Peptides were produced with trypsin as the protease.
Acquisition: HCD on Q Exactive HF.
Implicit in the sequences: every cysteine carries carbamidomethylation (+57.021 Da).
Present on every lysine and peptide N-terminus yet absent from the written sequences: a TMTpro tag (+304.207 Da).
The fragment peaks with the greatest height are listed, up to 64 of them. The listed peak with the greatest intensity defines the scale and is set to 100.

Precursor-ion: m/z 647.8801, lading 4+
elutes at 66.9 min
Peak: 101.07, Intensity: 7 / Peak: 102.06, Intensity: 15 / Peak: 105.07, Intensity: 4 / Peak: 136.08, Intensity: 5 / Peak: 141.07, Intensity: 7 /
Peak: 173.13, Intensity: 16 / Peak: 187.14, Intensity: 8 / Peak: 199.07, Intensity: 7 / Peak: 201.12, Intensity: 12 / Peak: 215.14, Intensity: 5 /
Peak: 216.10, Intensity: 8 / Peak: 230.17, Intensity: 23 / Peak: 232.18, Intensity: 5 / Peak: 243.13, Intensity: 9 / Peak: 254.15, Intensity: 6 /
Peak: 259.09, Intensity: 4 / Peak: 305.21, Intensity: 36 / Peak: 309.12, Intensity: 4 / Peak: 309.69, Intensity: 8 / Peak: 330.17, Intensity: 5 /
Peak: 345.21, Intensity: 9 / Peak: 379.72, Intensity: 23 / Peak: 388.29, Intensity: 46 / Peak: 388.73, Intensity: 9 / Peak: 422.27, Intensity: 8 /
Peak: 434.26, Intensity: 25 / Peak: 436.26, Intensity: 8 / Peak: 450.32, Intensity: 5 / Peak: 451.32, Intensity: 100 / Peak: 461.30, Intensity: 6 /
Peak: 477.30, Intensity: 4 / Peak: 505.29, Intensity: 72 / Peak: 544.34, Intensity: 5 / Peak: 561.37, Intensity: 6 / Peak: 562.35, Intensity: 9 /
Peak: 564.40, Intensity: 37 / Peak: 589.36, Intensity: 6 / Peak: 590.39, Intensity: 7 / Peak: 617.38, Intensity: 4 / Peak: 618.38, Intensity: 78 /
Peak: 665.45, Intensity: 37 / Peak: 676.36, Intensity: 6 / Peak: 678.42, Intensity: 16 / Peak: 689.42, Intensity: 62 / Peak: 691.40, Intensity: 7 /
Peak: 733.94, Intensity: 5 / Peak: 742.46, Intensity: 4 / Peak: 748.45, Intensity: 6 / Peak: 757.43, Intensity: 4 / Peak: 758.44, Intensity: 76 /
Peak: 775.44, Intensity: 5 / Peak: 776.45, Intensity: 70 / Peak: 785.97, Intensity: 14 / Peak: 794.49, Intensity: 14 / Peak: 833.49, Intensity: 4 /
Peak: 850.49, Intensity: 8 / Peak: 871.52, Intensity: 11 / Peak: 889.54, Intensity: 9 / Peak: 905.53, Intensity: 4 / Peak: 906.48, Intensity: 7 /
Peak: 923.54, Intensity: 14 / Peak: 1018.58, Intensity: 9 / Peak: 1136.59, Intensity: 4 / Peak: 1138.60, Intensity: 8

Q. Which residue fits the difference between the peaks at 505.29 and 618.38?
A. The observed gap, 113.09, agrees with the residue mass of leucine or isoleucine (L/I), 113.08.

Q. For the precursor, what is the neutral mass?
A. By the relation M = (m/z − 1.00728) × 4, M is 2587.491 Da.

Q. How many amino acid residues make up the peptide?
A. Residues: 15.

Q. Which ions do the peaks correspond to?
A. 101.07 imm. Q; 102.06 imm. E; 173.13 internal-SL-28; 187.14 internal-TI-28; 201.12 internal-SL; 215.14 internal-TI; 216.10 internal-SQ; 243.13 internal-LE; 259.09 internal-EE; 305.21 whole tag; 330.17 internal-SLE; 434.26 b1; 451.32 y1; 477.30 a2; 505.29 b2; 544.34 internal-KE-18; 561.37 internal-QK; 562.35 internal-KE; 564.40 y2; 590.39 a3; 618.38 b3; 665.45 y3; 678.42 y6^2; 689.42 b4; 691.40 internal-KEE; 733.94 y7-17^2; 742.46 y7^2; 748.45 a5; 758.44 b5-18; 776.45 b5; 785.97 y8^2; 794.49 y4; 833.49 b10^2; 850.49 y9^2; 871.52 b6-18; 889.54 b6; 905.53 y5-18; 923.54 y5; 1018.58 b7

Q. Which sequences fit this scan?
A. EALASLESQKEETIK (0.99)